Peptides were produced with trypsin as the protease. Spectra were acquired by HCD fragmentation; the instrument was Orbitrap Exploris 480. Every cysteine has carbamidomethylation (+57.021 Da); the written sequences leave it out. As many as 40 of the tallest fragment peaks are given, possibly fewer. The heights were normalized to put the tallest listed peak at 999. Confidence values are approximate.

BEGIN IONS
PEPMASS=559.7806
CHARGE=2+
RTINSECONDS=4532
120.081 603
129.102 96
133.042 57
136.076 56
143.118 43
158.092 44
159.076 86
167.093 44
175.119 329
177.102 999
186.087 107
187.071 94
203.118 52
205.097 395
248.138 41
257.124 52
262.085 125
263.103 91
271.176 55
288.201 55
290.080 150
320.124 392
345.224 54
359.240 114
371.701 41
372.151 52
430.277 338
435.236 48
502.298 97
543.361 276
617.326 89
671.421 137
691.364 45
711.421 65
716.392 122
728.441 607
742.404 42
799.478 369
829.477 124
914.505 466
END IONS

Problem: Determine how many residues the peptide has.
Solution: Number of residues: 9.

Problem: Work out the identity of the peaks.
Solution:
y1 175.12
b2 290.08
a2 262.09
y7 829.48
y6 716.39
y4 502.30
y5 617.33
a1 133.04
y1-NH3 158.09

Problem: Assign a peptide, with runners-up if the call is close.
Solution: CEIVDVLDR
Confidence: very strong